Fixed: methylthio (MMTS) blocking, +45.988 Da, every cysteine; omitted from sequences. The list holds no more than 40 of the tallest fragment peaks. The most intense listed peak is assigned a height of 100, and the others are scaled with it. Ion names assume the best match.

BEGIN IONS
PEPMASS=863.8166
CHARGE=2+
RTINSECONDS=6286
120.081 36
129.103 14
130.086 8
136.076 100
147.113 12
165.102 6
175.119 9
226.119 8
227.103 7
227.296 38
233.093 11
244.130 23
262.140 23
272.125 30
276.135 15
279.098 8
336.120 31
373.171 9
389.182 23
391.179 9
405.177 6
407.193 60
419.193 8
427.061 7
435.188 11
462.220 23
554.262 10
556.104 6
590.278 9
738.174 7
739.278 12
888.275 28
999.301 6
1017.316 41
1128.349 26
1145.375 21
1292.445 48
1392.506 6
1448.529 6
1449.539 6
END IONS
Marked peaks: imm(F) at 120.081, y1-H2O at 129.103, y1-NH3 at 130.086, imm(Y) at 136.076, y1 at 147.113, y2-H2O at 244.130, y2 at 262.140, internal N(+0.98)GV at 272.125, internal FQ at 276.135, b2 at 279.098, b3 at 336.120, y3-H2O at 373.171, y3 at 391.179, internal FQE at 405.177, a4 at 407.193, internal N(+0.98)GVF at 419.193, internal CCQ at 427.061, b4 at 435.188, y4 at 462.220, internal QECC at 556.104, y5 at 590.278, y6 at 739.278, y7 at 888.275, y8-H2O at 999.301, y8 at 1017.316, y9-NH3 at 1128.349, y9 at 1145.375, y10 at 1292.445, y12 at 1448.529, y12 M+1 at 1449.539
Putative peptide: YN(+0.98)GVFQECCQAEDK
Match confidence: 98%
Modifications: deamidation on N2 | Theoretical neutral mass: 1725.6143 Da | Error: +2.5 ppm | Cleavages seen: 12 of 13 | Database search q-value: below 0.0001 | Measured neutral mass: 1725.619 Da | Residues whose order the peaks leave open: Y1-N2

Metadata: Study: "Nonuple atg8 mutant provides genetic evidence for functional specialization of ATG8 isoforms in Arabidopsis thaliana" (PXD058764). Sample origin: Arabidopsis thaliana. The sample: strain: Col-0; material: seedlings, 7-day-old; extract: streptavidin pull-down of biotinylated proteins, on-bead trypsin digest. The proteins were cleaved with trypsin. Data were collected with HCD fragmentation on Orbitrap Exploris 480.